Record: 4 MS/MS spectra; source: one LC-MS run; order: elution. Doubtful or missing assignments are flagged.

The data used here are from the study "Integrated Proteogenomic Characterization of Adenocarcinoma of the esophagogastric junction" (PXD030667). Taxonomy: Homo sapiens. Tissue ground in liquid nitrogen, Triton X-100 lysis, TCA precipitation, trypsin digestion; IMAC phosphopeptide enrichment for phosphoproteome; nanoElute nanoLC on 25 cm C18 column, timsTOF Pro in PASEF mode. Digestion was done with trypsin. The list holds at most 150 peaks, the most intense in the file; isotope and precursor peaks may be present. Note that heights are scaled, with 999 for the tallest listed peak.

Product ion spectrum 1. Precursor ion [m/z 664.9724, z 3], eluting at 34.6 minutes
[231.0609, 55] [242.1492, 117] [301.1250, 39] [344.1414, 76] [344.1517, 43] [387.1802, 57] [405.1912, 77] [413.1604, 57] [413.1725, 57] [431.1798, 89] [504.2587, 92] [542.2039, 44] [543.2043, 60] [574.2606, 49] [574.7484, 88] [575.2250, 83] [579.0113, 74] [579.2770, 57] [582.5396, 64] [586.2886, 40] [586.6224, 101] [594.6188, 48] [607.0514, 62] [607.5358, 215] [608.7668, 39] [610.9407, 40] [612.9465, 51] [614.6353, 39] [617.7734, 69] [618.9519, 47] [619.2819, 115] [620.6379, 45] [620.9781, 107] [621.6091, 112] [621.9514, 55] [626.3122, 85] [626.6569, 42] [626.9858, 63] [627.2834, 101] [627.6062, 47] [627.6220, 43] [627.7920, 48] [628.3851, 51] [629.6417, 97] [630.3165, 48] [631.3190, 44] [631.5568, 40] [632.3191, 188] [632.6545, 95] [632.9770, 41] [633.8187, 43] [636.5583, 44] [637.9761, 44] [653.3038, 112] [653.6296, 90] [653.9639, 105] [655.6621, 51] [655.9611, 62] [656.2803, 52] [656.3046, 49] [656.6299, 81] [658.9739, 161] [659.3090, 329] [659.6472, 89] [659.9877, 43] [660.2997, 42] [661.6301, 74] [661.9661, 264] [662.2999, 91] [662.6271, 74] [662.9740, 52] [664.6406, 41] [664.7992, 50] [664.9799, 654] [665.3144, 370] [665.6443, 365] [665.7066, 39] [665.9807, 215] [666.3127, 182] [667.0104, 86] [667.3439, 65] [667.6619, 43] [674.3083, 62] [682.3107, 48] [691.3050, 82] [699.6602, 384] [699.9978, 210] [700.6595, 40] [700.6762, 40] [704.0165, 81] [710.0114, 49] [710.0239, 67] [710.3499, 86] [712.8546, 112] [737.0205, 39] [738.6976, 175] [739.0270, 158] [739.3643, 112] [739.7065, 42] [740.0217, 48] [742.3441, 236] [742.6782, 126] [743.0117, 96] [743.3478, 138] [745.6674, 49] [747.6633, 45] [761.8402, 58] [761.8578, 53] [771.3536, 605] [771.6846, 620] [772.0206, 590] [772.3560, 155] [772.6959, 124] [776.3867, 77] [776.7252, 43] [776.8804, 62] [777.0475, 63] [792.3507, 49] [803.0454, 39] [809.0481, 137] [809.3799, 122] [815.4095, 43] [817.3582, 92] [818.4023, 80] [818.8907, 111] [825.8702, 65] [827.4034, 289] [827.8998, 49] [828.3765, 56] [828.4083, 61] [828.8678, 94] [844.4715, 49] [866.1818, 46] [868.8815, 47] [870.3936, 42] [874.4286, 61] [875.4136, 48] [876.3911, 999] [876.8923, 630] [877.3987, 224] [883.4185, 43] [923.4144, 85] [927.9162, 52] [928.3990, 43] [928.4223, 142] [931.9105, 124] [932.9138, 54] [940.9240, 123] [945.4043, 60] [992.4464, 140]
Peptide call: LQTQGSSHET(+79.97)LNIVEEK (prob. 20%) / LQTQGSS(+79.97)HETLNIVEEK (prob. 15%) / LQTQGS(+79.97)SHETLNIVEEK (prob. 10%) / anything else (prob. 55%)
The peaks do not settle the modification site.
Interpreted peaks, assuming the first: 242.1492 -> b2, 387.1802 -> y3-H2O, 405.1912 -> y3, 504.2587 -> y4, 575.2250 -> b10++, 627.2834 -> y16+++, 627.6220 -> y16+++ M+1, 632.3191 -> parent-H3PO4+++, 632.6545 -> parent-H3PO4+++ M+1, 658.9739 -> parent-H2O+++, 659.3090 -> parent-NH3+++, 659.6472 -> parent-NH3+++ M+1, 659.9877 -> parent-NH3+++ M+2, 664.9799 -> parent+++, 665.3144 -> parent+++ M+1, 665.6443 -> parent+++ M+2, 665.9807 -> parent+++ M+3, 712.8546 -> y13-H3PO4++, 761.8402 -> y13++, 817.3582 -> y14-NH3++, 825.8702 -> y14++, 827.4034 -> y15-H3PO4++, 827.8998 -> y15-H3PO4++ M+1, 828.4083 -> y15-H3PO4++ M+2, 844.4715 -> y7, 876.3911 -> y15++, 876.8923 -> y15++ M+1, 877.3987 -> y15++ M+2, 931.9105 -> y16-NH3++

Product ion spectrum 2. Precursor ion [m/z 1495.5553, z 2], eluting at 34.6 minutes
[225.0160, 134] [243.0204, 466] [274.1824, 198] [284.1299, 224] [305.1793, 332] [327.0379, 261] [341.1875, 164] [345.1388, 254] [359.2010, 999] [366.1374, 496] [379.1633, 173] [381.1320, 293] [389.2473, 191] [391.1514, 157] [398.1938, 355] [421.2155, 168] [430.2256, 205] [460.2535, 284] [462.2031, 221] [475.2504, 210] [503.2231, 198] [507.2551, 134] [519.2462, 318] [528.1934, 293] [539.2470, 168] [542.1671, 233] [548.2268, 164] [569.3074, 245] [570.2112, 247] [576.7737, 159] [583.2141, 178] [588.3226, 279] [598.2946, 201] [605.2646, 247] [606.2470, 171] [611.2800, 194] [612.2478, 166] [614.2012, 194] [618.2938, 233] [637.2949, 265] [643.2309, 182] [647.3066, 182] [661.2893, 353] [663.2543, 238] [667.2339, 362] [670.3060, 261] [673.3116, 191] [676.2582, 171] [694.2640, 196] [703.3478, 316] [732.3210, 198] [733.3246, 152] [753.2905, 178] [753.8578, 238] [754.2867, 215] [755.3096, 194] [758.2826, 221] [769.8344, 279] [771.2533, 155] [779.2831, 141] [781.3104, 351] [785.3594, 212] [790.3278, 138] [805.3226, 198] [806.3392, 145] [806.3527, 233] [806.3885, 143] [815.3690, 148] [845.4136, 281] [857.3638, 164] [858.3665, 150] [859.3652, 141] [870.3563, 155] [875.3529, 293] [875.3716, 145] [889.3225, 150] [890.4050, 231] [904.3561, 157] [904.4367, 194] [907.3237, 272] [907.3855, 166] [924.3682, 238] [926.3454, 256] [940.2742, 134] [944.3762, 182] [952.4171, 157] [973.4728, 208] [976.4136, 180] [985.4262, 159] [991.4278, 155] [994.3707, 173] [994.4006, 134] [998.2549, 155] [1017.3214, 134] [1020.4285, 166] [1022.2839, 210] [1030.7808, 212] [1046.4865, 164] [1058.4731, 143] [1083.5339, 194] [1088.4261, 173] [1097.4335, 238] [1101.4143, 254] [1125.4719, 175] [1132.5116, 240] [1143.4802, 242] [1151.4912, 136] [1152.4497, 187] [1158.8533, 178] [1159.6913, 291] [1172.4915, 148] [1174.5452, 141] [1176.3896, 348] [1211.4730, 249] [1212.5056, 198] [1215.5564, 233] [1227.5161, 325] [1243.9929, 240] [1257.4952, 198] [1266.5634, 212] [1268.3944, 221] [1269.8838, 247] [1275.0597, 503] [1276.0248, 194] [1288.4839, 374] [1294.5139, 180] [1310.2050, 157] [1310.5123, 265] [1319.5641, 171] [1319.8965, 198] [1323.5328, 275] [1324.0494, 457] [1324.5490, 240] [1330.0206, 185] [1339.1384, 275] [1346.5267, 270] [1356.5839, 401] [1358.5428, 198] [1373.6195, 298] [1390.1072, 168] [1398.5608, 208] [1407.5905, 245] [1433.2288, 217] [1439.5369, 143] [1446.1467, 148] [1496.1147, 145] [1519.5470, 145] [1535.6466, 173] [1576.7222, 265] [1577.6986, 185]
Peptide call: not identified

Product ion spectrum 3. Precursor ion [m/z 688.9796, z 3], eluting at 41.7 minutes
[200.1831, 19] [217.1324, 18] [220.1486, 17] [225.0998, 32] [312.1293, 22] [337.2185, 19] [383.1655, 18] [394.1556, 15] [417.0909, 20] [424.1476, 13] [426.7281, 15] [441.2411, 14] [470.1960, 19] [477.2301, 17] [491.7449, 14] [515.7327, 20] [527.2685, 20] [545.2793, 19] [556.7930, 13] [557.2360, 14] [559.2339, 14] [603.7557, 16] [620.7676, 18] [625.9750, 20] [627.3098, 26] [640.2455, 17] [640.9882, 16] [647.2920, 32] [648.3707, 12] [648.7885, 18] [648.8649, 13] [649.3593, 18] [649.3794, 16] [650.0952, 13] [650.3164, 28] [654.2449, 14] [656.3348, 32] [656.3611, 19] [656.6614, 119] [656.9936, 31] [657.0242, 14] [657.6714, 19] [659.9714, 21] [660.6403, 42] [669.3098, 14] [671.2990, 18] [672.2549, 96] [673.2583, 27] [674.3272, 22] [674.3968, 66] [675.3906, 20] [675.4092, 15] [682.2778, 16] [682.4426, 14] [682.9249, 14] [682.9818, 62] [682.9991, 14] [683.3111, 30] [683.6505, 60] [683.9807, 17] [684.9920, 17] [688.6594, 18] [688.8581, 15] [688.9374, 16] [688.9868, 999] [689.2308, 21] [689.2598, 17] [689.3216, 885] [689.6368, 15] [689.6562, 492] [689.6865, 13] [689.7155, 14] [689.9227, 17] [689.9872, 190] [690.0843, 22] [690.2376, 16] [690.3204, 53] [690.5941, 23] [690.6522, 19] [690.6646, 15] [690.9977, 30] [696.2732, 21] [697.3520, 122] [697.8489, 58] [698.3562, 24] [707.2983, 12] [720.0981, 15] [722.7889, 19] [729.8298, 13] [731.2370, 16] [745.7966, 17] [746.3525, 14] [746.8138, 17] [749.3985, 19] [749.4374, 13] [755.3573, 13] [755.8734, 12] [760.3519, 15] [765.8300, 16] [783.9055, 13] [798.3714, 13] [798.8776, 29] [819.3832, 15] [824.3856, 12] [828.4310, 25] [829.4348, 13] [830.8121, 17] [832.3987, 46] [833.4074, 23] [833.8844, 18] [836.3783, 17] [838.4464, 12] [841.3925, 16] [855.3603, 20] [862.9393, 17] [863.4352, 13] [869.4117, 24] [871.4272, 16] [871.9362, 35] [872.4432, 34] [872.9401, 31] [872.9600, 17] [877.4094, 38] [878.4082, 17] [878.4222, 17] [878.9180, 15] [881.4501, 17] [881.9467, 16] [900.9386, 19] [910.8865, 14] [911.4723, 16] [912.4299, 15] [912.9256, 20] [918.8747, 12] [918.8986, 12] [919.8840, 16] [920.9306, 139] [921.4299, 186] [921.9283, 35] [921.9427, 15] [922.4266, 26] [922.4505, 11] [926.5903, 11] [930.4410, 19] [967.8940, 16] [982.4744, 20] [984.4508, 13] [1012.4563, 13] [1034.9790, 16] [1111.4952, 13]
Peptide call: SHSASSDPADRLS(+79.97)PFLAAR (prob. 99%)
Interpreted peaks: 225.0998 -> b2, 312.1293 -> b3, 383.1655 -> b4, 470.1960 -> b5, 557.2360 -> b6, 647.2920 -> b13-H3PO4++, 648.3707 -> y12-H3PO4++, 654.2449 -> b7-H2O, 656.3348 -> parent-H3PO4+++, 659.9714 -> y18+++, 672.2549 -> b7, 673.2583 -> b7 M+1, 674.3968 -> y6, 682.9818 -> parent-H2O+++, 683.3111 -> parent-H2O+++ M+1, 683.6505 -> parent-H2O+++ M+2, 683.9807 -> parent-H2O+++ M+3, 688.9868 -> parent+++, 689.3216 -> parent+++ M+1, 689.6562 -> parent+++ M+2, 696.2732 -> b13++, 697.3520 -> y12++, 697.8489 -> y12++ M+1, 698.3562 -> y12++ M+2, 746.3525 -> y13-NH3++, 749.3985 -> y14-H3PO4++, 798.3714 -> y14++, 828.4310 -> y16-H3PO4++, 841.3925 -> y7, 871.9362 -> y17-H3PO4++, 872.4432 -> y17-H3PO4++ M+1, 872.9401 -> y17-H3PO4++ M+2, 877.4094 -> y16++, 912.4299 -> y17-NH3++, 912.9256 -> y17-NH3++ M+1, 920.9306 -> y17++, 921.4299 -> y17++ M+1, 921.9283 -> y17++ M+2, 922.4266 -> y17++ M+3

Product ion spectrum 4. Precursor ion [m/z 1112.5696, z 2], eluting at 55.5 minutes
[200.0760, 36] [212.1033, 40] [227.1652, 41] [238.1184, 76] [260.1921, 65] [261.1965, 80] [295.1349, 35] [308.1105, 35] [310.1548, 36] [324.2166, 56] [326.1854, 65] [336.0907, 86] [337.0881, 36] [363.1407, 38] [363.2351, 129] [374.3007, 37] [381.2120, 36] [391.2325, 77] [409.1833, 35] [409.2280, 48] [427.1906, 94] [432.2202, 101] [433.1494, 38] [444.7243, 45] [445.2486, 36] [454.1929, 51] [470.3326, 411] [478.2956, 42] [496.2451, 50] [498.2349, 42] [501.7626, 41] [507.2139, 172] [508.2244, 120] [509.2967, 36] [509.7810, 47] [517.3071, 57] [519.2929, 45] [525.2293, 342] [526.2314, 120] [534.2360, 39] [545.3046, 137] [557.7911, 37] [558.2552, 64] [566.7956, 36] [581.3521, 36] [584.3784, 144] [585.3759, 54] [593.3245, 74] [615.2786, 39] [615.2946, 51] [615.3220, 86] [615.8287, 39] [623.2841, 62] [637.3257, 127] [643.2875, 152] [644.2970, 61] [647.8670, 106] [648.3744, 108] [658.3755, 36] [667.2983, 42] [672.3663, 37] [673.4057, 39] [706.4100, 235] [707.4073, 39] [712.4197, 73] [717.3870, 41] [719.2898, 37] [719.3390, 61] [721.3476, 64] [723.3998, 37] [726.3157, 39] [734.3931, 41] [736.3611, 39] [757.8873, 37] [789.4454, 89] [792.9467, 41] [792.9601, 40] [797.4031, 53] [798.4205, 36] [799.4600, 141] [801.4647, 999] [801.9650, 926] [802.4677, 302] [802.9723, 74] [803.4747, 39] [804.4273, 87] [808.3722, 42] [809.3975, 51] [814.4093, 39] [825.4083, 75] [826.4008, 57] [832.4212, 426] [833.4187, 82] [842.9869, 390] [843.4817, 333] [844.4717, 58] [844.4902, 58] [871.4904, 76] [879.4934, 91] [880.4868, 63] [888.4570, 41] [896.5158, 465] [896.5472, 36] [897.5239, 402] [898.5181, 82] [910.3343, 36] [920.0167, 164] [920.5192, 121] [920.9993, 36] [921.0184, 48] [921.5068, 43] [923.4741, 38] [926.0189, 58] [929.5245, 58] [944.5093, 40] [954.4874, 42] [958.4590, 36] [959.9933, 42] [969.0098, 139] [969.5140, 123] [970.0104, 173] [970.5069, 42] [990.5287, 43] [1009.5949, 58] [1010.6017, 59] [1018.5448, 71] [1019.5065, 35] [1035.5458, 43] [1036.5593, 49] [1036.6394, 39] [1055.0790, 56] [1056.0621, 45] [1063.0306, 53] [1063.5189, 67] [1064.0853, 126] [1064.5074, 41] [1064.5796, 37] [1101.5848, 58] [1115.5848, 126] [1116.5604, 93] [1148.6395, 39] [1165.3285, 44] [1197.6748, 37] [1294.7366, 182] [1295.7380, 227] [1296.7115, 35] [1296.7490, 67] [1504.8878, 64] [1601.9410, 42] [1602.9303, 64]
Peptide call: ASEPGT(+79.97)PPLPTSLPSQNPILK (prob. 99%)
Interpreted peaks: 212.1033 -> internal-NP, 260.1921 -> y2, 427.1906 -> internal-PSQN, 433.1494 -> internal-PGT(+79.97)P, 470.3326 -> y4, 525.2293 -> b6-H3PO4, 526.2314 -> b6-H3PO4 M+1, 584.3784 -> y5, 593.3245 -> internal-PPLPTS, 637.3257 -> internal-PSQNPI, 643.2875 -> internal-PGT(+79.97)PPL, 644.2970 -> internal-PGT(+79.97)PPL M+1, 647.8670 -> y12++, 648.3744 -> y12++ M+1, 712.4197 -> y6, 719.3390 -> b8-H3PO4, 792.9601 -> y15-NH3++, 799.4600 -> y7, 801.4647 -> y15++, 801.9650 -> y15++ M+1, 802.4677 -> y15++ M+2, 802.9723 -> y15++ M+3, 832.4212 -> b9-H3PO4, 833.4187 -> b9-H3PO4 M+1, 842.9869 -> y16-H3PO4++, 843.4817 -> y16-H3PO4++ M+1, 871.4904 -> y17-H3PO4++, 879.4934 -> y8-NH3, 896.5158 -> y8, 897.5239 -> y8 M+1, 920.0167 -> y18-H3PO4++, 920.5192 -> y18-H3PO4++ M+1, 921.0184 -> y18-H3PO4++ M+2, 959.9933 -> y18-H2O++, 969.0098 -> y18++, 969.5140 -> y18++ M+1, 970.0104 -> y18++ M+2, 970.5069 -> y18++ M+3, 1009.5949 -> y9, 1010.6017 -> y9 M+1, 1197.6748 -> y11, 1294.7366 -> y12, 1295.7380 -> y12 M+1, 1296.7490 -> y12 M+2, 1504.8878 -> y14, 1601.9410 -> y15